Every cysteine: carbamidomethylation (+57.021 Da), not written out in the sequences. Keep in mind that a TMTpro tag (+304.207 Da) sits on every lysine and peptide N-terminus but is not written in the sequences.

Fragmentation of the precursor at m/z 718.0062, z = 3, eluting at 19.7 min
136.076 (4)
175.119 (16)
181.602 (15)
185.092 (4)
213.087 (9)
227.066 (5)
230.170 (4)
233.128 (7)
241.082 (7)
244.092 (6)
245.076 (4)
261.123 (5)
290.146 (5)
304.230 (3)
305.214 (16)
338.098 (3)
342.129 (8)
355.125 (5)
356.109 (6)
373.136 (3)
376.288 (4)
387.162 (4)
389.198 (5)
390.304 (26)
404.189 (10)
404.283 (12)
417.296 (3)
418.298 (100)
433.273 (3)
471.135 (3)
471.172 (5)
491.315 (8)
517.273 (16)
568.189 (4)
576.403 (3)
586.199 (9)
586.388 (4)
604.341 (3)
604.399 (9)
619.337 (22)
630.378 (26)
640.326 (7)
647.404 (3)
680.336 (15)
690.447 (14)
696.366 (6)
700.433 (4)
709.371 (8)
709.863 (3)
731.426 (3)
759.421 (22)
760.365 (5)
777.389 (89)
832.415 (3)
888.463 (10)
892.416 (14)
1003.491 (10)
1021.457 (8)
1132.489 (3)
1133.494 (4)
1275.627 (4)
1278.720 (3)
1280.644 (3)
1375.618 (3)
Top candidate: IPDEEDQEDPYLNDR (99%)
PTMs: only the fixed ones; Elemental formula: C85[13C]7H139N21[15N]2O36; Monoisotopic mass: 2150.9929 Da; Share of listed intensity explained: 74%; Bond coverage: 13 of 14; From protein: Fibulin-1 (Fbln1, Q08879); Position in protein: 167-181; Neutral mass: 2150.997 Da
Assigned peaks: 136.076 Y immonium; 175.119 y(1); 185.092 internal PD-CO; 213.087 internal PD; 227.066 internal DE-H2O; 233.128 internal PY-CO; 244.092 internal DQ; 245.076 internal DE; 261.123 internal PY; 290.146 y(2); 305.214 cleaved tag; 342.129 internal PDE; 355.125 internal EDQ-H2O; 373.136 internal EDQ; 387.162 y(3)-NH3; 389.198 y(6)++; 390.304 a(1); 404.189 y(3); 418.298 b(1); 471.172 internal PDEE; 517.273 y(4); 586.199 internal PDEED; 630.378 b(3); 680.336 y(5); 731.426 a(4); 759.421 b(4); 760.365 y(6)-NH3; 777.389 y(6); 888.463 b(5); 892.416 y(7); 1003.491 b(6); 1021.457 y(8); 1132.489 y(9)-NH3; 1133.494 y(9)-NH3 13C; 1375.618 b(9)

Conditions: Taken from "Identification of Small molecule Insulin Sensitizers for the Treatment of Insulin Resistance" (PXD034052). Sample from Mus musculus. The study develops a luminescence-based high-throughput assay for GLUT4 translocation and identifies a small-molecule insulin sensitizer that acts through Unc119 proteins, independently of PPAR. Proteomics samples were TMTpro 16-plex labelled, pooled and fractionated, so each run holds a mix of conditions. Conditions of this sample: multiplex: pooled TMTpro-16plex channels of mixed experimental conditions. The peptides result from digestion with trypsin. Which instrument and fragmentation? Orbitrap Eclipse and HCD.